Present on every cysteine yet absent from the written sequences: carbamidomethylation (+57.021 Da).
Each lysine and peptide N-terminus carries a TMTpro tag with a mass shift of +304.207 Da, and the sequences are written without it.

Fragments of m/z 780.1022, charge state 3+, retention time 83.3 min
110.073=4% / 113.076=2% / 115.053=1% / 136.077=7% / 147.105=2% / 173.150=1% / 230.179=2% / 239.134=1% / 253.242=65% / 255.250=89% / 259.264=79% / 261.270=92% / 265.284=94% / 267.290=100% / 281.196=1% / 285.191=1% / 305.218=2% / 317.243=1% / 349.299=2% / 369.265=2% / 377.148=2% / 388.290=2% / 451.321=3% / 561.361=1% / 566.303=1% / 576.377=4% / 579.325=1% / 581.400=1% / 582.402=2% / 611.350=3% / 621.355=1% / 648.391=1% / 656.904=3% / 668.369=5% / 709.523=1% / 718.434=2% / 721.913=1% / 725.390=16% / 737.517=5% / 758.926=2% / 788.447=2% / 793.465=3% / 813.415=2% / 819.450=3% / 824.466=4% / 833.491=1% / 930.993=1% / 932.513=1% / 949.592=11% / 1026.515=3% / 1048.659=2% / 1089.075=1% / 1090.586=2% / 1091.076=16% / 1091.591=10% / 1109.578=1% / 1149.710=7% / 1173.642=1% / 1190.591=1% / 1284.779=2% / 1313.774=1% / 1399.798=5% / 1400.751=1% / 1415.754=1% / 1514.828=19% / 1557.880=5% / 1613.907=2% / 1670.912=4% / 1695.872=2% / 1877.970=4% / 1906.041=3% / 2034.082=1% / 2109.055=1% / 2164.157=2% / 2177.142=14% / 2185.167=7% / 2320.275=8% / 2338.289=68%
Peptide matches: {"KPDVTYSDVGGCK": "90%"}
Formula: C84[13C]21H171N19[15N]6O31S | Precursor mass error: +1.2 ppm | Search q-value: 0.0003 | Measured neutral mass: 2337.285 Da | Residues whose order the peaks leave open: P2-D3
Peak annotations: imm Y (136.077); b1++ (369.265); y1 (451.321); y2 (611.350); y3 (668.369); a1 (709.523); y4 (725.390); b1 (737.517); y5 (824.466); b3 (949.592); y7 (1026.515); b4 (1048.659); b5 (1149.710); b7 (1399.798); b8 (1514.828); b9 (1613.907); b10 (1670.912); prec (2338.289)

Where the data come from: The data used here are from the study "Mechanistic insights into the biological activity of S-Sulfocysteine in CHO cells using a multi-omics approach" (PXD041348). Organism: Cricetulus griseus. Recorded for this sample: run type: fraction series; strain: CHO-K1 GS; material: cells; extract: tryptic peptides, high pH reversed-phase fraction; fraction: fraction 3. Proteins were subjected to digestion with trypsin. Run on timsTOF Pro.